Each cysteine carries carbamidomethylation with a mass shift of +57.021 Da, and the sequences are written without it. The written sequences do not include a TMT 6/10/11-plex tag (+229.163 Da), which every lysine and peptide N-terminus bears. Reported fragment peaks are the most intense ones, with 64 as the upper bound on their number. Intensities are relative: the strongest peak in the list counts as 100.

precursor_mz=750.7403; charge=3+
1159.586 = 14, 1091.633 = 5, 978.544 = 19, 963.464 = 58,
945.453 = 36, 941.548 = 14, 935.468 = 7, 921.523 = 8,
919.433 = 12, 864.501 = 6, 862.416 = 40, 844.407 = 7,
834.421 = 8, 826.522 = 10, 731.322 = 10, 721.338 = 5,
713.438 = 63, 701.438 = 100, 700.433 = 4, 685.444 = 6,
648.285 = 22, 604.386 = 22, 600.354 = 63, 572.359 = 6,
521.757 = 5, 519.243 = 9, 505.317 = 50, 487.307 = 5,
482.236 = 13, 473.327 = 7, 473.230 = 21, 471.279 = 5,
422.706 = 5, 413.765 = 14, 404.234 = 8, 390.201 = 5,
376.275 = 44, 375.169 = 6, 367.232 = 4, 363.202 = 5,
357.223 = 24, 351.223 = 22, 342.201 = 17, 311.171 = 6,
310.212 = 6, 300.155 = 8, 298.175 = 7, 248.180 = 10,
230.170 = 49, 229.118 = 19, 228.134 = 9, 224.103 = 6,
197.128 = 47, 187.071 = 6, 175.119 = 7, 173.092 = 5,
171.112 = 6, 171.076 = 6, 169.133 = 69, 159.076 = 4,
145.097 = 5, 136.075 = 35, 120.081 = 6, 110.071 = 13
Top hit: CEETLTPVIGGYPVEK
Assignment confidence: secure
Calculated monoisotopic mass: 2249.2019 Da; Matched intensity: 65%; Protein: Cartilage-associated protein (Crtap, Q9CYD3); Location: 276-291; Stretches of unproven order: T4-L5, P7-V8
What each peak is:
136.08	Y immonium
169.13	int. PV-28
171.11	int. IG
197.13	int. PV
228.13	int. IGG
229.12	int. VE
230.17	cleaved tag
298.18	int. TPV
310.21	int. PVI
351.22	y4^2
367.23	int. PVIG
376.28	y1
390.20	b1
487.31	y2-18
505.32	y2
519.24	b2
604.39	y3
648.29	b3
701.44	y4
731.32	b4-18
834.42	a5
844.41	b5-18
862.42	b5
864.50	y5
921.52	y6
935.47	a6
945.45	b6-18
963.46	b6
978.54	y7
1091.63	y8
1159.59	b8

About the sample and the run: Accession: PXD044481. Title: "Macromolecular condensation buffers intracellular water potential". Species sampled: Mus musculus. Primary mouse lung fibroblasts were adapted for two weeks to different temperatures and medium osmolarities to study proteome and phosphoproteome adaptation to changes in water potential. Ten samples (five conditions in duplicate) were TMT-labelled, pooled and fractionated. Conditions of this sample: material: primary lung fibroblasts; tmt channels: control, hypoosmotic, hyperosmotic, low temperature, high temperature (duplicates) mixed in one run. Proteolytic enzyme: trypsin. Recorded with HCD fragmentation (instrument: Q Exactive).